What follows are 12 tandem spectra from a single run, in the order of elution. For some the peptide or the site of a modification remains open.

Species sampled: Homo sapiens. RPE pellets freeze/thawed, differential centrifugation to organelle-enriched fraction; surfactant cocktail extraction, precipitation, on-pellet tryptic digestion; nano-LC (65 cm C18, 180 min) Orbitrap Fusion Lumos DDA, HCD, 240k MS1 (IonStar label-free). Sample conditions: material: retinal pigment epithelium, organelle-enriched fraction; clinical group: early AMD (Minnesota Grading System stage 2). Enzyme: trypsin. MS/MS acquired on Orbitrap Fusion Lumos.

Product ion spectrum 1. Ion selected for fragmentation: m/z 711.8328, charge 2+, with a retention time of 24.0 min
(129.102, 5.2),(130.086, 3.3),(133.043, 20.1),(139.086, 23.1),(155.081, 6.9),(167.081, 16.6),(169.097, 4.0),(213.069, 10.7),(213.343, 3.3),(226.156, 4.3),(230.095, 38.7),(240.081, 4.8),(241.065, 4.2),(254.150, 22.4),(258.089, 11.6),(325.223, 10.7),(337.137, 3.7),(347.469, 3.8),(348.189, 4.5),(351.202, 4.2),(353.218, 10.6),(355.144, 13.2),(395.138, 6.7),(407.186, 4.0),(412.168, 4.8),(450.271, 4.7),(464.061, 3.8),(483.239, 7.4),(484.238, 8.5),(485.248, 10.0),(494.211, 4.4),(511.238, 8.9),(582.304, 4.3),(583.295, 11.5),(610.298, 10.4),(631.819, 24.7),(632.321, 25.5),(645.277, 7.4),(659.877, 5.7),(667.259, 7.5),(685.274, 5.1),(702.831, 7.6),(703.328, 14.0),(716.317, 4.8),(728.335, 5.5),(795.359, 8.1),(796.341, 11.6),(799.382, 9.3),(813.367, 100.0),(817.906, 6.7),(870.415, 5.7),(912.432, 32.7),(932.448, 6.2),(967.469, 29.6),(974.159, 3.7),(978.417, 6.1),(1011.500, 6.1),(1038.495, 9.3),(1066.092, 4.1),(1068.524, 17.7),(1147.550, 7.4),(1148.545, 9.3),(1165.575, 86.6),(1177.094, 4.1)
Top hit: C(+57.02)PPGVVPAC(+57.02)HNSK
Match confidence: 99%
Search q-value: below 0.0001 | Taxon: Homo sapiens | Stretches of unproven order: N11-K13
Fragment ions:
- 129.102: y(1)-H2O
- 130.086: y(1)-NH3
- 133.043: a(1)
- 155.081: int(PG)
- 169.097: int(PA)
- 230.095: a(2)
- 240.081: b(2)-H2O
- 254.150: int(PGV)
- 258.089: b(2)
- 337.137: b(3)-H2O
- 348.189: y(3)
- 351.202: int(PPGV)
- 353.218: int(PGVV)
- 355.144: b(3)
- 407.186: y(7) 2+
- 412.168: b(4)
- 450.271: int(PPGVV)
- 483.239: a(5)
- 485.248: y(4)
- 511.238: b(5)
- 582.304: a(6)
- 583.295: y(11) 2+
- 610.298: b(6)
- 631.819: y(12) 2+
- 632.321: y(12) 2+ isotope
- 645.277: y(5)
- 667.259: int(PAC(+57.02)HNS)
- 702.831: prec-H2O 2+
- 703.328: prec-NH3 2+
- 716.317: y(6)
- 795.359: y(7)-H2O
- 796.341: y(7)-NH3
- 813.367: y(7)
- 912.432: y(8)
- 1011.500: y(9)
- 1068.524: y(10)
- 1147.550: y(11)-H2O
- 1148.545: y(11)-NH3
- 1165.575: y(11)

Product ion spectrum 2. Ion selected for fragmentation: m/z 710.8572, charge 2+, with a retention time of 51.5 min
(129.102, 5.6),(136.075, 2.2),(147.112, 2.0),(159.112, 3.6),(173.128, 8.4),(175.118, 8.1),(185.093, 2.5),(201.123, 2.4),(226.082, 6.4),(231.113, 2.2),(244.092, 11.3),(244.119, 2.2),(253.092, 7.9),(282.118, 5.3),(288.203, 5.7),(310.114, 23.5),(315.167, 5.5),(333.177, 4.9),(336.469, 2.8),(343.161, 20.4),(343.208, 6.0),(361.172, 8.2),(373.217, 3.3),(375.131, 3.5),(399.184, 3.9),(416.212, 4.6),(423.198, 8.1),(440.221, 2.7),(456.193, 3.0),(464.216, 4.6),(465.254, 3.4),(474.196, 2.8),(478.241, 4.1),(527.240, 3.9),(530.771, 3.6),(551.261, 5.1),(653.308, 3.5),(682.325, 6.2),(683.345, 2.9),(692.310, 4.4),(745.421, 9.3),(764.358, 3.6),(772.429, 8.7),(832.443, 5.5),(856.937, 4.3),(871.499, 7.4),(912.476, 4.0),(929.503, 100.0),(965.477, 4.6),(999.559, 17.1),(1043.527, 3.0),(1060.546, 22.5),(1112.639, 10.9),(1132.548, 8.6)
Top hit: SSSVMPSPSTTLAR
Match confidence: 90%
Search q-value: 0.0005 | Taxon: Homo sapiens | Stretches of unproven order: S1-V4, P8-A13
Fragment ions:
- 175.118: y(1)
- 185.093: int(PS)
- 231.113: int(VM)
- 244.092: b(3)-H2O
- 333.177: a(4)
- 343.161: b(4)-H2O
- 361.172: b(4)
- 373.217: y(7) 2+
- 465.254: y(9) 2+
- 474.196: b(5)-H2O
- 530.771: y(10) 2+
- 745.421: y(7)
- 832.443: y(8)
- 912.476: y(9)-NH3
- 929.503: y(9)
- 1043.527: y(10)-NH3
- 1060.546: y(10)

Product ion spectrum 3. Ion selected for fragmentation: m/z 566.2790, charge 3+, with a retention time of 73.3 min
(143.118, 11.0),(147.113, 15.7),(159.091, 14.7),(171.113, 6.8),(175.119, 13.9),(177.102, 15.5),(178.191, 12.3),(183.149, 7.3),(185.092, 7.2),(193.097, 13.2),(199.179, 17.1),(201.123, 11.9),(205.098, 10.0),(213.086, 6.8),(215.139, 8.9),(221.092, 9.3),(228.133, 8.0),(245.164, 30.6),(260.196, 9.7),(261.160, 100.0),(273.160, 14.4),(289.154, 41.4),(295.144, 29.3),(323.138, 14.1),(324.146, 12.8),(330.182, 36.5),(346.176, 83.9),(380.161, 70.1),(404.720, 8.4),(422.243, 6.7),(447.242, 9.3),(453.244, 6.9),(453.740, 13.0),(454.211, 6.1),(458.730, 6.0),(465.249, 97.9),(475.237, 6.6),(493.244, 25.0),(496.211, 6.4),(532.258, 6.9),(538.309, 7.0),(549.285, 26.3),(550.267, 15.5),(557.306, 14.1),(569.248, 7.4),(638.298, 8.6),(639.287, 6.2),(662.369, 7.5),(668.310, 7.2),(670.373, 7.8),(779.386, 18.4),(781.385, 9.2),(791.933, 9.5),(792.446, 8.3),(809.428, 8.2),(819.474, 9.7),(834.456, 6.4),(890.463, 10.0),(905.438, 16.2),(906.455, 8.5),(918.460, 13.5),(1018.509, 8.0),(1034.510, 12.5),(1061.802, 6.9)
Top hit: HWASSPLHIMDFQK
Match confidence: 90%
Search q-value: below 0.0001 | Taxon: Homo sapiens | Stretches of unproven order: H1-W2, A3-S5, P6-L7, M10-D11, F12-Q13
Fragment ions:
- 147.113: y(1)
- 159.091: immonium W
- 324.146: b(2)
- 422.243: y(3)
- 458.730: b(8) 2+
- 569.248: b(5)
- 638.298: b(11) 2+
- 668.310: y(5)
- 779.386: b(7)
- 781.385: y(6)
- 918.460: y(7)

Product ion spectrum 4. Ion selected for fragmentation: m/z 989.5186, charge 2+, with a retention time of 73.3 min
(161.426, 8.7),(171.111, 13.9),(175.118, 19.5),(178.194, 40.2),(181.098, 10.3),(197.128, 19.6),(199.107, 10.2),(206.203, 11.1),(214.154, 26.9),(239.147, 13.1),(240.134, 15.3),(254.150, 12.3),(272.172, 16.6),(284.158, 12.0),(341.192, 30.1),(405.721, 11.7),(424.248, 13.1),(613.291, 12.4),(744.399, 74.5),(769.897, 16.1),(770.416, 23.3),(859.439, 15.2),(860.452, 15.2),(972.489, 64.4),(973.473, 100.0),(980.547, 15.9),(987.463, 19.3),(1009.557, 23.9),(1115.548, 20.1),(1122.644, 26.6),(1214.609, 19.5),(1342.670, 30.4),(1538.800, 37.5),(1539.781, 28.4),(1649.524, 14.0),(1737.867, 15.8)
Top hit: QLPTPVGAVQQDPALSSNR
Match confidence: 90%
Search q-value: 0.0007 | Taxon: Homo sapiens | Stretches of unproven order: Q1-T4, P5-V6, G7-A8, P13-N18
Fragment ions:
- 175.118: y(1)
- 214.154: a(2)
- 254.150: int(PVG)
- 744.399: y(7)
- 769.897: y(15) 2+
- 859.439: y(8)
- 1115.548: y(10)
- 1214.609: y(11)
- 1342.670: y(13)
- 1538.800: y(15)

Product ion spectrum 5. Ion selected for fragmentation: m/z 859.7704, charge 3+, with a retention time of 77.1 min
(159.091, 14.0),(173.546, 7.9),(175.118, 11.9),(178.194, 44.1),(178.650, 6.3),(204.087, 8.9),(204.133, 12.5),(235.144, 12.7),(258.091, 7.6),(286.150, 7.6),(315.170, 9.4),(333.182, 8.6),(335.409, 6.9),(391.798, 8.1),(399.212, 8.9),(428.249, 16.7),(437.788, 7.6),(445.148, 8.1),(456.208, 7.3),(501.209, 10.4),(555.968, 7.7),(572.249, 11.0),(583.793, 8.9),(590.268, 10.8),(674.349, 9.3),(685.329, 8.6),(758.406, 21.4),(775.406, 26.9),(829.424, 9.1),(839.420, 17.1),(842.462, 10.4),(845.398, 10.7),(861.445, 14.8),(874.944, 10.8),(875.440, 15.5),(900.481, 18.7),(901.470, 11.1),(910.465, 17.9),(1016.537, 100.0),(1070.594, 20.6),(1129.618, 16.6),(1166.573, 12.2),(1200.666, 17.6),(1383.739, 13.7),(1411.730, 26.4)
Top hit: ERPQPVQAFSSALHEAAPSQLEGK
Match confidence: 90%
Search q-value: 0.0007 | Taxon: Homo sapiens | Stretches of unproven order: E1-R2, P3-L13, H14-E15, P18-L21, G23-K24
Fragment ions:
- 204.133: y(2)
- 286.150: b(2)
- 315.170: y(3)-H2O
- 333.182: y(3)
- 428.249: y(4)-H2O
- 583.793: y(11) 2+
- 758.406: y(7)
- 839.420: b(15) 2+
- 874.944: b(16) 2+
- 875.440: b(16) 2+ isotope
- 900.481: y(9)
- 901.470: b(17)-H2O 2+
- 910.465: b(17) 2+
- 1166.573: y(11)
- 1383.739: a(13)
- 1411.730: b(13)

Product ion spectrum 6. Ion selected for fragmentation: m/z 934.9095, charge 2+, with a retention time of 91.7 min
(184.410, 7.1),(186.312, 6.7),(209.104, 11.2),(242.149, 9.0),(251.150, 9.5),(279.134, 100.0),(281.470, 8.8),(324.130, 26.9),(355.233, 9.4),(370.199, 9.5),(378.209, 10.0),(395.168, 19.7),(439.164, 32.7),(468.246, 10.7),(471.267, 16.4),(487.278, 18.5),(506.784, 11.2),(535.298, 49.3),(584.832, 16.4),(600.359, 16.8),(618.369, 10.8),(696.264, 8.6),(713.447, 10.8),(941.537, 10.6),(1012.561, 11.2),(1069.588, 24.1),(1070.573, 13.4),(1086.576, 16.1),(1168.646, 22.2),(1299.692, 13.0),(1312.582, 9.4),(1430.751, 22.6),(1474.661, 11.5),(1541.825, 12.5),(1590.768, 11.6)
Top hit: ADHAYC(+57.02)C(+57.02)IEMGLGMIK
Match confidence: 60%
Alternative assignments: something else [40%]
Fragment ions:
- 324.130: b(3)
- 395.168: b(4)
- 618.369: y(6)
- 1474.661: y(12)

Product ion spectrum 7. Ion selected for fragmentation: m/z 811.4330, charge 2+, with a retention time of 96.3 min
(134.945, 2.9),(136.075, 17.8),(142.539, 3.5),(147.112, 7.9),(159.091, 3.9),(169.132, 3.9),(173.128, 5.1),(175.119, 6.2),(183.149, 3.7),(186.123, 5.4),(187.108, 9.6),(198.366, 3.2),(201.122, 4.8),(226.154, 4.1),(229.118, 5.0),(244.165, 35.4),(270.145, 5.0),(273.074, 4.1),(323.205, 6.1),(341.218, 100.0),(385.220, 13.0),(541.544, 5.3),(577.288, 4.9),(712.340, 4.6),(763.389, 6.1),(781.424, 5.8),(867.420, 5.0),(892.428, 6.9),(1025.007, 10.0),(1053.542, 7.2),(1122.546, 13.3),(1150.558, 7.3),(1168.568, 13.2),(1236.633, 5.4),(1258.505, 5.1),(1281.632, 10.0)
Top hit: LDYGKWELYIPPK
Match confidence: 99%
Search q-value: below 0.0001 | Taxon: Homo sapiens | Stretches of unproven order: L1-D2, Y3-K5, L8-Y9
Fragment ions:
- 136.075: immonium Y
- 147.112: y(1)
- 159.091: immonium W
- 186.123: int(GK)
- 201.122: a(2)
- 226.154: y(2)-H2O
- 229.118: b(2)
- 244.165: y(2)
- 323.205: y(3)-H2O
- 341.218: y(3)
- 577.288: b(5)
- 763.389: b(6)
- 892.428: b(7)
- 1150.558: b(9)-H2O
- 1168.568: b(9)
- 1281.632: b(10)

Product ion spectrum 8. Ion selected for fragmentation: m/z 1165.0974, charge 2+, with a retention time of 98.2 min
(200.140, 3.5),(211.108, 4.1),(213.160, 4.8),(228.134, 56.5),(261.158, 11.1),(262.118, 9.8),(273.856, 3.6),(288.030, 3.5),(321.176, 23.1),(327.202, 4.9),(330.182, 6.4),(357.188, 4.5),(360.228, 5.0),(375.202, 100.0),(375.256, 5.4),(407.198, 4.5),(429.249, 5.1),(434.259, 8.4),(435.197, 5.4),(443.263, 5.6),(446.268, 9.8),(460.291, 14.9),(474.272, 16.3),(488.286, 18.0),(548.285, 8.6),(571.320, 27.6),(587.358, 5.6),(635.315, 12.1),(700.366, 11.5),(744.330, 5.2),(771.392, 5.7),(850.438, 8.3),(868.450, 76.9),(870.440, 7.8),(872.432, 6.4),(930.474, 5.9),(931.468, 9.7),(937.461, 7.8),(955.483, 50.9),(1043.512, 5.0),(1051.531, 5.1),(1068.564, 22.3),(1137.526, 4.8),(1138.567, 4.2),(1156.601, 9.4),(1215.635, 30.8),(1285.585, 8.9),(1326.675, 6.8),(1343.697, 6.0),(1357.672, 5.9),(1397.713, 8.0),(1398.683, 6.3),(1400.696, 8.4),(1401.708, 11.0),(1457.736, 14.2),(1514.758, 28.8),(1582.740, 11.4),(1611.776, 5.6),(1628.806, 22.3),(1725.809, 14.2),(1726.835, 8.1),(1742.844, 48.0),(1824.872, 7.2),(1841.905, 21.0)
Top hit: INFLVNNGGGQFLSPAEHISSK
Match confidence: 99%
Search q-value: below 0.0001 | Taxon: Homo sapiens | Stretches of unproven order: I1-N2, S20-K22
Fragment ions:
- 200.140: a(2)
- 211.108: b(2)-NH3
- 213.160: int(LV)
- 228.134: b(2)
- 261.158: int(FL)
- 262.118: int(NF)
- 321.176: y(3)
- 327.202: int(LVN)
- 357.188: b(3)-H2O
- 360.228: int(FLV)
- 375.202: b(3)
- 434.259: y(4)
- 435.197: int(PAEH)
- 460.291: a(4)
- 474.272: int(NFLV)
- 488.286: b(4)
- 548.285: int(PAEHI)
- 571.320: y(5)
- 587.358: b(5)
- 635.315: int(PAEHIS)
- 700.366: y(6)
- 771.392: y(7)
- 850.438: y(8)-H2O
- 868.450: y(8)
- 955.483: y(9)
- 1051.531: y(20) 2+
- 1068.564: y(10)
- 1215.635: y(11)
- 1326.675: y(12)-NH3
- 1343.697: y(12)
- 1457.736: y(14)
- 1514.758: y(15)
- 1611.776: y(16)-NH3
- 1628.806: y(16)
- 1725.809: y(17)-NH3
- 1742.844: y(17)
- 1824.872: y(18)-NH3
- 1841.905: y(18)

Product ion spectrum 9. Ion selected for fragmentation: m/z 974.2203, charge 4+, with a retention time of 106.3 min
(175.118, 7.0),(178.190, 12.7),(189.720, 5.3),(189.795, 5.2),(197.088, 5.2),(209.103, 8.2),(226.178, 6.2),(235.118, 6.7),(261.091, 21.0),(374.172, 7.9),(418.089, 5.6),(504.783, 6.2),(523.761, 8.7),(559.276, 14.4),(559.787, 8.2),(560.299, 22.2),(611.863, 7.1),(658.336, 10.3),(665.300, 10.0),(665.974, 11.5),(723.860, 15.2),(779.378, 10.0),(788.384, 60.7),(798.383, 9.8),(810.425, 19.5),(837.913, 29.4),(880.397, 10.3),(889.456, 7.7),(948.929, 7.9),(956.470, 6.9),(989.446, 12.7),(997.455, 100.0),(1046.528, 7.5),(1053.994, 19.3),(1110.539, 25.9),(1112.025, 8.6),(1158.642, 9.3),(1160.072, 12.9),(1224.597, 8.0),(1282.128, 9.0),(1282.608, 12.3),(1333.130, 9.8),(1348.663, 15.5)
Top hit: MEIVDHALHALTDEVIIPHSGWEREPNEDC(+57.02)KPR
Match confidence: 90%
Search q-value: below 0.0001 | Taxon: Homo sapiens | Stretches of unproven order: M1-E2, V4-H9, L11-D13, S20-D29, C30-P32
Fragment ions:
- 175.118: y(1)
- 209.103: int(HA)
- 235.118: int(PH)
- 261.091: b(2)
- 374.172: b(3)
- 523.761: b(9) 2+
- 559.276: b(10) 2+
- 560.299: y(4)
- 665.300: y(16) 3+
- 723.860: b(13) 2+
- 779.378: b(14)-H2O 2+
- 788.384: b(14) 2+
- 837.913: b(15) 2+
- 880.397: y(14) 2+
- 948.929: y(15) 2+
- 997.455: y(16) 2+
- 1053.994: y(17) 2+
- 1110.539: y(18) 2+
- 1160.072: y(19) 2+
- 1224.597: y(20) 2+
- 1282.608: y(10)-H2O

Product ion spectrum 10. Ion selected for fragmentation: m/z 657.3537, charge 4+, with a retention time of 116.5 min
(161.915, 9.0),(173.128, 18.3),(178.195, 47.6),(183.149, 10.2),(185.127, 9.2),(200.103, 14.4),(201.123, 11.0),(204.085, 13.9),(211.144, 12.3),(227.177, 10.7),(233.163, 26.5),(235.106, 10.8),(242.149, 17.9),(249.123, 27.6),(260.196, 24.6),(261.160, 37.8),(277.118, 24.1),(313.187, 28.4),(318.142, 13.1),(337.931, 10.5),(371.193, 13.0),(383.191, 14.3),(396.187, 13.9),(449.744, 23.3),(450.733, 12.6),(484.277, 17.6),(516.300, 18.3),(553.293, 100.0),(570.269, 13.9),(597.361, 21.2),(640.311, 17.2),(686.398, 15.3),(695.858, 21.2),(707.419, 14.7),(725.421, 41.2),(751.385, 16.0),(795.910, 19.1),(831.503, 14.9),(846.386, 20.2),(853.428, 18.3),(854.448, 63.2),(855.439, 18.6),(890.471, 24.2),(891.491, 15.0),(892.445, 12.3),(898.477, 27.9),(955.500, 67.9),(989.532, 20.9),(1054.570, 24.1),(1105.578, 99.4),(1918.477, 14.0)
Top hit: QLEILQLAQAQGLDPPTHHFELK
Match confidence: 90%
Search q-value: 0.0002 | Taxon: Homo sapiens | Stretches of unproven order: Q1-L2, L7-Q11, G12-D14, P15-E21, L22-K23
Fragment ions:
- 242.149: b(2)
- 260.196: y(2)
- 313.187: int(QLA)
- 371.193: b(3)
- 383.191: int(GLDP)
- 484.277: b(4)
- 553.293: y(9) 2+
- 597.361: b(5)
- 695.858: y(12) 2+
- 725.421: b(6)
- 751.385: y(13)-NH3 2+
- 1105.578: y(9)
Likely also present: FLVGPDGIPIMR (2+), giving b(2) 261.160, y(4) 516.300, y(6) 686.398, y(8) 898.477, y(9) 955.500, y(10) 1054.570

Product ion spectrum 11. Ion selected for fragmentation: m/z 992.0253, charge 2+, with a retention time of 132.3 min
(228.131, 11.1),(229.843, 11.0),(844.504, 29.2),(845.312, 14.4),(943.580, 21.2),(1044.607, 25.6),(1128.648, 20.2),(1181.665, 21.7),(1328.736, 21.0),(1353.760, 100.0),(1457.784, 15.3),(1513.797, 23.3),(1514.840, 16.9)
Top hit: LEVQC(+57.02)PQGGAAVWVLLSR
Match confidence: 60%
Alternative assignments: something else [40%]
Fragment ions:
- 943.580: y(8)
- 1128.648: y(11)
- 1353.760: y(13)
- 1513.797: y(14)

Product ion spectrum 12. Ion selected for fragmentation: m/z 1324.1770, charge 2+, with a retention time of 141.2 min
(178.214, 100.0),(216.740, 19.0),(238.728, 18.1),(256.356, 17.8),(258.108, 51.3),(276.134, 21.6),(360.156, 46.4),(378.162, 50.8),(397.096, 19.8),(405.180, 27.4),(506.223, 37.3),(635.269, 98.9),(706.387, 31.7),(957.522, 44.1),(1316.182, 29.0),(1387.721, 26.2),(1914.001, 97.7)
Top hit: (+42.01)-TSFQEVPLQTSNFAHVIFQNVAK
Match confidence: 90%
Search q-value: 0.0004 | Taxon: Homo sapiens | Stretches of unproven order: T1-F3, P7-S11, N12-I17, F18-K23
Fragment ions:
- 258.108: int(QE)
- 276.134: int(FQ)
- 360.156: b(3)-H2O
- 378.162: b(3)
- 506.223: b(4)
- 635.269: b(5)
- 706.387: y(6)
- 957.522: y(17) 2+
- 1387.721: y(12)
- 1914.001: y(17)